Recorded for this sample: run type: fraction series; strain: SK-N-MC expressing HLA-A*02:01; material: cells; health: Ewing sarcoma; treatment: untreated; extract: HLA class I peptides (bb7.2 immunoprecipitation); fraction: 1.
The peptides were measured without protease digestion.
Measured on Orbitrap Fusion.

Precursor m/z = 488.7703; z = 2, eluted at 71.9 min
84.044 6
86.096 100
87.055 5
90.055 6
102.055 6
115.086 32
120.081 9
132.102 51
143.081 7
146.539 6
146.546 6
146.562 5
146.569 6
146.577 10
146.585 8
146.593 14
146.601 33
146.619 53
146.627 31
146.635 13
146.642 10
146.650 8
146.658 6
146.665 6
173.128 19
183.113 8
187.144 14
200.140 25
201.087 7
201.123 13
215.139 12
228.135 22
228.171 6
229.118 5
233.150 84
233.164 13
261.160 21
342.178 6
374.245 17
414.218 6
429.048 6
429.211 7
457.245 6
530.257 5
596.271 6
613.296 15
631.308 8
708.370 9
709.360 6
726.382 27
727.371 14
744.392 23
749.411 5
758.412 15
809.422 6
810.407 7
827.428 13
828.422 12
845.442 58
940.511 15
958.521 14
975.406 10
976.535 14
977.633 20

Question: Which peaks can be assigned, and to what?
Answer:
| m/z | ion |
|---|---|
| 86.096 | immonium L/I |
| 87.055 | a1 |
| 132.102 | y1 |
| 200.140 | a2 |
| 215.139 | y2-H2O |
| 228.135 | b2 |
| 233.150 | y2 |
| 342.178 | b3 |
| 429.211 | b4 |
| 530.257 | b5 |
| 613.296 | b6-H2O |
| 631.308 | b6 |
| 726.382 | b7-H2O |
| 727.371 | b7-NH3 |
| 744.392 | b7 |
| 749.411 | y7 |
| 827.428 | b8-H2O |
| 828.422 | b8-NH3 |
| 845.442 | b8 |
| 976.535 | precursor |

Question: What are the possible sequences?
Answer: NLNSTTITL
Conf.: confident, 99%

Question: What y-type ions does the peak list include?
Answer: y1, y2 and y7.

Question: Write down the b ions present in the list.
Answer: b2, b3, b4, b5, b6, b7 and b8.

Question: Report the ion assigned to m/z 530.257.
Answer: The ion b5 accounts for m/z 530.257: the first 5 residues (NLNST), charge 1+.